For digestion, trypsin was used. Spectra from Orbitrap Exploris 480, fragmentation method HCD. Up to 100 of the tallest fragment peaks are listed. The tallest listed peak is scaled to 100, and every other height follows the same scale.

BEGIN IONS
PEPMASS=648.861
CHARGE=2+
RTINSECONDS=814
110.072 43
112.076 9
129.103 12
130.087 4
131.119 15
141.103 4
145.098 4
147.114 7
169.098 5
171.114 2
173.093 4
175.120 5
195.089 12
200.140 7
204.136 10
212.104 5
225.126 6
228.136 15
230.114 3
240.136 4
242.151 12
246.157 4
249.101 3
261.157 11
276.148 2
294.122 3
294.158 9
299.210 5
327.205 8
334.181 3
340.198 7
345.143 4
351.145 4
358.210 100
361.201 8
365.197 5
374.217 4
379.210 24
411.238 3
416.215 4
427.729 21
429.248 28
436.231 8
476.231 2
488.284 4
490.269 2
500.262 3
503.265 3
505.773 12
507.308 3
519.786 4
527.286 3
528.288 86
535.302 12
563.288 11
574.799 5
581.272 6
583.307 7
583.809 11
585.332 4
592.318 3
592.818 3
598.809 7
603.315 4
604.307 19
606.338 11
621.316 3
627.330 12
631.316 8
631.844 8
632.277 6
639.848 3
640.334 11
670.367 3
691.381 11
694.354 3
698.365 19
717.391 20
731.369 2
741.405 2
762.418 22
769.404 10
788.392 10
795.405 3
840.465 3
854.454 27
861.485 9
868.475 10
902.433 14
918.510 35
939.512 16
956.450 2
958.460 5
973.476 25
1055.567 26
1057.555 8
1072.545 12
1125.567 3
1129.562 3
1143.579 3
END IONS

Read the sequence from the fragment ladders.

A neutral mass of 1295.707 Da follows from the precursor at m/z 648.861 with charge 2+.

In the y series, reading runs from the C-terminus and begins at water plus a proton (19.018):
y1 147.114: +128.096 = K
y2 204.136: +57.022 = G
y3 261.157: +57.021 = G
y4 358.210: +97.053 = P
y5 429.248: +71.038 = A
y7 691.381: +262.133 = a gap that may be V + Y (this step gives no order)
y8 762.418: +71.037 = A
y9 861.485: +99.067 = V
y10 918.510: +57.025 = G
y11 1055.567: +137.057 = H
Step from the final y ion to the whole peptide (MH+): 241.15 = a gap that may be L/I + Q (this step gives no order)

b series read N-terminus first; origin at a proton (1.007):
b2 242.151: +241.144 = a gap that may be L/I + Q (this step gives no order)
b3 379.210: +137.059 = H
b4 436.231: +57.021 = G
b5 535.302: +99.071 = V
b6 606.338: +71.036 = A
b7 769.404: +163.066 = Y
b8 868.475: +99.071 = V
b9 939.512: +71.037 = A

Combined: <241.144>HGVAYVAPGGK. These steps give only the mass of each gap.

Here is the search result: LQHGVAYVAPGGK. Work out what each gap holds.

LQ accounts for the 241.144 gap (calc. 241.143).
Its calculated mass is 1295.699 Da, and the precursor gives 1295.707.

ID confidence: 0.99
Matched peaks:
110.07,imm H
129.10,y1-H2O
130.09,y1-NH3
141.10,internal AP-CO
147.11,y1
169.10,internal AP
171.11,internal VA
195.09,internal HG
204.14,y2
212.10,internal PGG
225.13,b2-NH3
228.14,internal GVA
242.15,b2
261.16,y3
294.16,internal HGV
340.20,y4-H2O
358.21,y4
361.20,b3-H2O
365.20,internal HGVA
379.21,b3
429.25,y5
436.23,b4
507.31,a5
528.29,y11(2+)
535.30,b5
583.81,y12-NH3(2+)
592.32,y12(2+)
592.82,y12(2+) 13C
606.34,b6
639.85,parent-H2O(2+)
691.38,y7
741.41,a7
762.42,y8
769.40,b7
861.49,y9
868.48,b8
918.51,y10
939.51,b9
1055.57,y11